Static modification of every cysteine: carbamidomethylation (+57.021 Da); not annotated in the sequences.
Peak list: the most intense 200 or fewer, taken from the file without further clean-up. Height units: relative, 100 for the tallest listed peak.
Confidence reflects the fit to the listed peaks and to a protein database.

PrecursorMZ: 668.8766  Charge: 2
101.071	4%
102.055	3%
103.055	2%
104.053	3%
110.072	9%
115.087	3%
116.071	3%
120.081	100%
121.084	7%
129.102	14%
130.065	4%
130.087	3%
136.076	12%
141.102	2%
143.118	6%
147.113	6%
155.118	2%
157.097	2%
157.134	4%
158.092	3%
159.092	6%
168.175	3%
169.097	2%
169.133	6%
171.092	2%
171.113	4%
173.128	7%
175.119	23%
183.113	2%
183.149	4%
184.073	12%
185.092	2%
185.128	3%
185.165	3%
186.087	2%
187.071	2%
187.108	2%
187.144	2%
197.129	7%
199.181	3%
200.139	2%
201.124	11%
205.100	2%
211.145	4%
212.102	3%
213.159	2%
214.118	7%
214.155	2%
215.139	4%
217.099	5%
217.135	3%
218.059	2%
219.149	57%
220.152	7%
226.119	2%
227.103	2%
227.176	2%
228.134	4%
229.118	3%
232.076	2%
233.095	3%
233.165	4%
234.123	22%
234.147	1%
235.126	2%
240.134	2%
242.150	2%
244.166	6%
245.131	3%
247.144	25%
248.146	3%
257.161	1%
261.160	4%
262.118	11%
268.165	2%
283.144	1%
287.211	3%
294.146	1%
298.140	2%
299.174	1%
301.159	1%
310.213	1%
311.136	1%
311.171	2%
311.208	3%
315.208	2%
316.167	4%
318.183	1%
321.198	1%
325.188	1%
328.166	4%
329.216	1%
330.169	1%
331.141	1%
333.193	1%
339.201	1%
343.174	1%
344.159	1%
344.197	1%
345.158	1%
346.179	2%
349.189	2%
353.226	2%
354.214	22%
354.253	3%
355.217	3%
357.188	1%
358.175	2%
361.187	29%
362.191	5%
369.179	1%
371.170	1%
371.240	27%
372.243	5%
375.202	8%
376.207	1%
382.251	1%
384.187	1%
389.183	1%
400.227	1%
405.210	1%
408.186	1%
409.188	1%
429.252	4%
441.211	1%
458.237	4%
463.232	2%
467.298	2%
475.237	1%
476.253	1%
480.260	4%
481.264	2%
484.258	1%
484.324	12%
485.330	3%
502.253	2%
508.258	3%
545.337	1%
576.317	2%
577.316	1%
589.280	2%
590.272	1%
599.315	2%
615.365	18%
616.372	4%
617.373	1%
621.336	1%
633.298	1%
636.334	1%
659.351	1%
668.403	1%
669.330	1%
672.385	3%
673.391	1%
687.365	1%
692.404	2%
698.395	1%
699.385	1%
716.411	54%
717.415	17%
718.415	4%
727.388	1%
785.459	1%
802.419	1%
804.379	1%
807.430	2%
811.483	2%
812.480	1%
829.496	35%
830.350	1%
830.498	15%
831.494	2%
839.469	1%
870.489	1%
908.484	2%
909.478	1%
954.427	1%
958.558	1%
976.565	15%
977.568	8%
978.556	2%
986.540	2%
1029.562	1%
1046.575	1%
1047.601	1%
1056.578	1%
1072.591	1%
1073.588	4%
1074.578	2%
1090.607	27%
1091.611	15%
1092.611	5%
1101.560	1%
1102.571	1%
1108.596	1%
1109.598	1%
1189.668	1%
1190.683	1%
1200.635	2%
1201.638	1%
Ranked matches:
#1 FVNFLTMIPVR (0.99)
Modified residues: none; Calculated monoisotopic mass: 1335.7373 Da; Precursor error: +1.0 ppm; Backbone bonds with an ion: 9 of 10; Protein: Vivid PAS protein VVD (vvd, Q1K5Y8); Protein's organism: Neurospora crassa; Residues whose order the peaks leave open: P9-V10
Matched peaks:
120.081	imm. F
219.149	a2
716.411	y6
829.496	y7
361.187	b3
371.240	y3
1090.607	y9
247.144	b2
175.119	y1
354.214	y3-NH3
234.123	int(NF-CO)
615.365	y5
717.415	y6 13C
976.565	y8
1091.611	y9 13C
830.498	y7 13C
484.324	y4
262.118	int(NF)
375.202	int(NFL)
977.568	y8 13C
197.129	int(PV)
214.118	int(VN)
121.084	imm. F 13C
220.152	a2 13C
169.133	int(PV-CO)
362.191	b3 13C
1092.611	y9 13C2
372.243	y3 13C
616.372	y5 13C
718.415	y6 13C2
261.160	int(FL)
183.149	int(IP-CO)
215.139	int(LT)
1073.588	y9-NH3
480.260	a4
328.166	int(LTM-H2O)
233.165	int(FL-CO)
211.145	int(IP)
217.135	int(MI-CO)
158.092	y1-NH3
104.053	imm. M
508.258	b4
355.217	y3-NH3 13C
233.095	int(TM)
248.146	b2 13C
485.330	y4 13C
245.131	int(MI)
831.494	y7 13C2
467.298	y4-NH3
187.144	int(LT-CO)
811.483	y7-H2O
481.264	a4 13C
235.126	int(NF-CO) 13C
346.179	int(LTM)
205.100	int(TM-CO)
257.161	y2-NH3
376.207	int(NFL) 13C
476.253	int(NFLT)
958.558	y8-H2O
1072.591	y9-H2O
812.480	y7-H2O 13C
333.193	a3
698.395	y6-H2O
699.385	y6-NH3
1189.668	y10
344.159	b3-NH3
310.213	int(IPV)
621.336	b5
617.373	y5 13C2
343.174	b3-H2O

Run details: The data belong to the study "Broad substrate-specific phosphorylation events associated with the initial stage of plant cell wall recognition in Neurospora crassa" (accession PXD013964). Organism(s): Neurospora crassa. The sample: strain: FGSC 2489; genotype: wild type; medium: Vogel's salts, pre-grown on 2% sucrose; treatment: glucomannodextrins; dose: 2 mM; time: 2 minute. Digestion protease: trypsin. Spectra were acquired on Q Exactive.